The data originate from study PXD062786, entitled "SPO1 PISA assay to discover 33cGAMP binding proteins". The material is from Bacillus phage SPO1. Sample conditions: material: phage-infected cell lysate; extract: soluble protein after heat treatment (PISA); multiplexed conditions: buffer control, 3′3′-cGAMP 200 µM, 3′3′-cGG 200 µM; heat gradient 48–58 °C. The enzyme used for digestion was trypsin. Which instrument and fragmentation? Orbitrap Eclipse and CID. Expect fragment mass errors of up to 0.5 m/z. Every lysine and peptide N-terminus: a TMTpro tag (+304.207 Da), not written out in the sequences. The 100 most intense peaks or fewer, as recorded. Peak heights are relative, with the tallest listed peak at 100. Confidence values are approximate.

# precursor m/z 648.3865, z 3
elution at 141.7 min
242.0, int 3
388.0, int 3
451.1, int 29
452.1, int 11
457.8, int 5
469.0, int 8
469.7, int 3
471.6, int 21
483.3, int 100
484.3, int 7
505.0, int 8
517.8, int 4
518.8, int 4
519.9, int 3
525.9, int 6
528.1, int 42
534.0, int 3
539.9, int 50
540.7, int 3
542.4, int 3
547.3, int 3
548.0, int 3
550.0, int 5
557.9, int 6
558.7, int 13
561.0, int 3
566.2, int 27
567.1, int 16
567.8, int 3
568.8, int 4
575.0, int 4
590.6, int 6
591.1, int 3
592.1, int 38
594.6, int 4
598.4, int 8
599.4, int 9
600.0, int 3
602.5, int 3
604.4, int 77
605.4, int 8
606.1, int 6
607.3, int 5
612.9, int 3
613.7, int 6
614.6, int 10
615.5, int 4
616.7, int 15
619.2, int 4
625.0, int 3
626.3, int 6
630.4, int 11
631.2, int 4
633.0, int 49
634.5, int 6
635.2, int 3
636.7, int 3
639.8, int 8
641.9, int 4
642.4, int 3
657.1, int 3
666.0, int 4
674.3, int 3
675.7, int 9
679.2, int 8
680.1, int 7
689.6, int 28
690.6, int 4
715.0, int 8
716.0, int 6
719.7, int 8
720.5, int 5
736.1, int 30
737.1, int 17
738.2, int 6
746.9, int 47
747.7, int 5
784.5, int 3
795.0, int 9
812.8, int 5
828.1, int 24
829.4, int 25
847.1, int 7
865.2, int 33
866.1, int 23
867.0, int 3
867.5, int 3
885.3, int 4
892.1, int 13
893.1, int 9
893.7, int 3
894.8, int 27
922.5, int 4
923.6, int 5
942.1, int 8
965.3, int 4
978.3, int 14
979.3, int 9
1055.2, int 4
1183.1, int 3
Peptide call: AEPILHIEGLDK, 99%
Mods: only the fixed ones; Molecular formula: C76[13C]14H149N17[15N]4O25; Calculated monoisotopic mass: 1942.1385 Da; Precursor error: -0.4 ppm; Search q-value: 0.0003; Precursor neutral mass: 1942.138 Da
Peak annotations:
m/z 483.3: b6^2
m/z 604.4: b8^2
m/z 539.9: b7^2
m/z 633.0: b9^2
m/z 746.9: b11^2
m/z 865.2: y5
m/z 736.1: y4
m/z 451.1: y1
m/z 689.6: b10^2
m/z 566.2: y2
m/z 866.1: y5 M+1
m/z 737.1: y4 M+1
m/z 978.3: y6
m/z 558.7: y7^2
m/z 452.1: y1 M+1
m/z 614.6: y8^2
m/z 979.3: y6 M+1
m/z 505.0: b2
m/z 679.2: y3
m/z 719.7: y10^2
m/z 965.3: b6